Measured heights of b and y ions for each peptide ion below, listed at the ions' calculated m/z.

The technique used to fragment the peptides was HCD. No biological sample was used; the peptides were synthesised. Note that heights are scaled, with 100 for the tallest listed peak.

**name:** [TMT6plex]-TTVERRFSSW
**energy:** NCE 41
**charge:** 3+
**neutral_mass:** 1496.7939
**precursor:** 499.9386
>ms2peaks
205.097 42% y1+
292.129 20% y2+
331.218 32% b1+
408.742 10% b5++
419.720 18% y6++
432.266 100% b2+
486.793 6% b6++
531.334 37% b3+
560.327 6% b7++
584.299 8% y9++
603.843 10% b8++
647.359 7% b9++
660.377 45% b4+
682.331 11% y5+
816.478 8% b5+
838.432 4% y6+

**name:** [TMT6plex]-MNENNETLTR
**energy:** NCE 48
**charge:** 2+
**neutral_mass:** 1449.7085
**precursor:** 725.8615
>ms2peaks
175.119 100% y1+
276.167 20% y2+
361.211 53% b1+
389.251 16% y3+
475.254 48% b2+
490.298 29% y4+
604.296 45% b3+
619.341 6% y5+
718.339 42% b4+
733.384 4% y6+
832.382 29% b5+
847.427 9% y7+
961.425 14% b6+
976.469 2% y8+
1062.472 2% b7+
1090.512 4% y9+

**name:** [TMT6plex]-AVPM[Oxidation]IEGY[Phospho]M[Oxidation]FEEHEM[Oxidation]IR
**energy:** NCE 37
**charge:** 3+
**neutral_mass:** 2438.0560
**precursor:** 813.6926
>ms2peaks
175.119 18% y1+
288.203 7% y2+
301.207 26% b1+
351.174 8% y5++
400.276 100% b2+
415.695 3% y6++
435.238 5% y3+
480.216 2% y7++
497.328 4% b3+
553.750 4% y8++
564.281 10% y4+
627.268 2% y9++
644.364 38% b4+
701.340 10% y5+
757.448 10% b5+
777.294 2% y11++
830.383 8% y6+
886.491 9% b6+
943.512 4% b7+
959.425 6% y7+
1106.494 5% y8+
1186.542 2% b8+

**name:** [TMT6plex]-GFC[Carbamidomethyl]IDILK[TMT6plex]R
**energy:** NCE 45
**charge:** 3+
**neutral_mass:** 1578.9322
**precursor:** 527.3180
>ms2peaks
175.119 100% y1+
266.692 4% y2++
287.192 38% b1+
323.234 5% y3++
379.776 85% y4++
434.260 54% b2+
437.290 4% y5++
493.832 3% y6++
532.377 4% y2+
573.847 5% y7++
594.291 66% b3+
645.461 4% y3+
647.381 4% y8++
703.418 4% b8++
707.375 11% b4+
758.545 8% y4+
822.402 86% b5+
873.572 8% y5+
935.486 9% b6+
986.656 3% y6+
1048.570 4% b7+
1146.687 3% y7+

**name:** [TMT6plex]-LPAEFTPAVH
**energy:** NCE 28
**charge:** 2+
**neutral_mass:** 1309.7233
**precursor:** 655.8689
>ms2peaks
156.077 100% y1+
255.145 17% y2+
326.182 1% y3+
343.254 28% b1+
423.235 32% y4+
511.344 3% b3+
524.283 3% y5+
640.387 16% b4+
671.351 2% y6+
787.455 21% b5+
888.503 59% b6+
968.484 16% y9+
1056.593 36% b8+
1155.661 52% b9+

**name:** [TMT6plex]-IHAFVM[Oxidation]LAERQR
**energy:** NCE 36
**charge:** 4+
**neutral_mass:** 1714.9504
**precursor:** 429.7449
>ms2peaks
175.119 18% y1+
230.143 12% y3++
240.660 100% b2++
276.179 31% b3++
294.664 2% y4++
303.178 8% y2+
330.183 11% y5++
343.254 98% b1+
349.713 16% b4++
386.725 20% y6++
399.247 10% b5++
459.279 6% y3+
460.243 9% y7++
472.765 5% b6++
480.313 83% b2+
509.777 13% y8++
583.311 7% y9++
588.321 3% y4+
618.830 4% y10++
659.358 5% y5+
698.419 9% b4+
772.442 3% y6+
797.487 2% b5+

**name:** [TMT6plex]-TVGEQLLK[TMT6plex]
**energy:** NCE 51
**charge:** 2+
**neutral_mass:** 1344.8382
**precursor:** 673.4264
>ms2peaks
331.218 100% b1+
376.276 42% y1+
430.286 32% b2+
487.308 36% b3+
489.360 18% y2+
602.444 7% y3+
616.350 58% b4+
730.502 1% y4+
744.409 27% b5+
857.493 3% b6+

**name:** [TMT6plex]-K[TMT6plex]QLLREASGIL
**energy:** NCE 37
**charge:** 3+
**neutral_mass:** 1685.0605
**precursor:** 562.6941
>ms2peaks
132.102 26% y1+
245.186 5% y2+
294.218 7% b1++
358.247 7% b2++
414.789 8% b3++
471.331 10% b4++
549.382 3% b5++
587.428 3% b1+
613.903 4% b6++
649.421 7% b7++
692.937 20% b8++
721.448 100% b9++
745.420 3% y7+
777.990 12% b10++
858.504 4% y8+
971.588 3% y9+
1099.647 5% y10+

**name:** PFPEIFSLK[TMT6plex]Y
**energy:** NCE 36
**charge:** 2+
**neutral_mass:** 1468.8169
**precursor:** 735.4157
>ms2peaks
182.081 1% y1+
245.128 24% b2+
342.181 1% b3+
471.224 8% b4+
539.339 54% y2+
584.308 2% b5+
613.355 4% y8++
652.423 31% y3+
739.455 78% y4+
886.524 100% y5+
999.608 42% y6+
1128.650 17% y7+
1225.703 32% y8+

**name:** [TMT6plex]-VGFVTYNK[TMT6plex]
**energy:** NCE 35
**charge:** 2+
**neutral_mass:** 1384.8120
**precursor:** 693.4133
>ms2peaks
329.239 100% b1+
376.276 59% y1+
386.260 59% b2+
490.319 59% y2+
533.328 94% b3+
632.397 69% b4+
653.382 51% y3+
733.445 41% b5+
754.430 89% y4+
853.498 39% y5+
896.508 14% b6+
1000.567 15% y6+
1010.551 16% b7+
1057.588 55% y7+

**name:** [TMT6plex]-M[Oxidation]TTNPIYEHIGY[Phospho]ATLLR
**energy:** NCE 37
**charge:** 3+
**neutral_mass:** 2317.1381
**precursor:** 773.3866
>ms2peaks
175.119 34% y1+
288.203 10% y2+
377.206 4% b1+
401.287 6% y3+
478.253 4% b2+
502.335 4% y4+
562.287 26% y9++
573.372 8% y5+
579.301 7% b3+
626.808 3% y10++
666.826 9% b9++
693.344 100% b4+
708.340 9% y11++
723.368 2% b10++
790.397 4% b5+
813.408 6% y13++
816.402 7% y6+
873.423 98% y7+
903.481 17% b6+
908.913 2% b13++
920.953 3% y15++
986.507 49% y8+
1066.544 5% b7+
1123.566 21% y9+
1195.587 14% b8+
1252.609 8% y10+
1415.672 17% y11+
1528.756 3% y12+
1625.809 2% y13+